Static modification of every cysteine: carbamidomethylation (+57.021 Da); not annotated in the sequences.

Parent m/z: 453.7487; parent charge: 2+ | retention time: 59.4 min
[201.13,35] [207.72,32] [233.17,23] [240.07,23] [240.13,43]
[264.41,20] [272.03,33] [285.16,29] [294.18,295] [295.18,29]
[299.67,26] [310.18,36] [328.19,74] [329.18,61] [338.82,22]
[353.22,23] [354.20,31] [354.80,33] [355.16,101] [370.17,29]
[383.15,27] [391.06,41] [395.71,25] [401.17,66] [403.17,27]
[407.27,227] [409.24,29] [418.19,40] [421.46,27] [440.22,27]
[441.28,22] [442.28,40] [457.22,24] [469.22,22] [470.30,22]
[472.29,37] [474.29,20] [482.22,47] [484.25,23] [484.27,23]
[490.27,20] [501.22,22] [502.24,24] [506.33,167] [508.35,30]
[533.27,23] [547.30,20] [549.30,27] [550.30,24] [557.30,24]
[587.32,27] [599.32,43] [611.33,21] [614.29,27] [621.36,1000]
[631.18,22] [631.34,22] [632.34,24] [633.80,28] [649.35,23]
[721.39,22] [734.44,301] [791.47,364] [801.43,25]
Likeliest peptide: DVAVVFTR (prob. 0.50)
Measured neutral mass: 905.483 Da
Peak assignments: y5 (621.36), y7 (791.47), b5 (484.27), b6 (631.34)

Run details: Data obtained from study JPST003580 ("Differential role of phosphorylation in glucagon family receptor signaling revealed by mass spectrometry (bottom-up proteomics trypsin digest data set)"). The sample was sourced from Homo sapiens. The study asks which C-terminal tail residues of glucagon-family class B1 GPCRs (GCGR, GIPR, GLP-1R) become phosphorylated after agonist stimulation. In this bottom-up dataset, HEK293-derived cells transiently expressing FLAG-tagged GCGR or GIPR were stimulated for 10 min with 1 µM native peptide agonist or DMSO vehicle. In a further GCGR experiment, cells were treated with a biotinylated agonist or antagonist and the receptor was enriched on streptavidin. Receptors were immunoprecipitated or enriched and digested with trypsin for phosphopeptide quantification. Experimental condition: strain: FreeStyle 293-F; material: cells; treatment: biotinylated GCGR agonist; dose: 1 µM; time: 10 min. Protease: trypsin.